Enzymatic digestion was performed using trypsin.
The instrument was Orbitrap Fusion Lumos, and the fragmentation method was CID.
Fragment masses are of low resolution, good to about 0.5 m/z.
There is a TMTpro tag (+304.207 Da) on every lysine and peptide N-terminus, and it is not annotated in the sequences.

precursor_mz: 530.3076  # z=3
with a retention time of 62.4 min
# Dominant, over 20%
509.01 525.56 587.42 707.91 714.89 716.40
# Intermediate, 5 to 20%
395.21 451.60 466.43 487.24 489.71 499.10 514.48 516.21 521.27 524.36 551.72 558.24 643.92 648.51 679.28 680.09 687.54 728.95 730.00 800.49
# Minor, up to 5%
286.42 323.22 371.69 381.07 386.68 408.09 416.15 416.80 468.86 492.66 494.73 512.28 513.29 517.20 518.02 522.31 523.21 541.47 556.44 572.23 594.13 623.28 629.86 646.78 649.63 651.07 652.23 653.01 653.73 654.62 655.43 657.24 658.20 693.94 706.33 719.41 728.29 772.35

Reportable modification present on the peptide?
No, none to report.

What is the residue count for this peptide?
11 residues in total.

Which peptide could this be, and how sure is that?
RQAELEAAIQR, 99%

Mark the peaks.
b8(2+) (587.42), b10(2+) (707.91), b9(2+) (643.92), b6(2+) (516.21), b4(2+) (395.21), prec-H2O(3+) (524.36), y5 (558.24), y7 (800.49), b7(2+) (551.72), b5(2+) (451.60), y4 (487.24)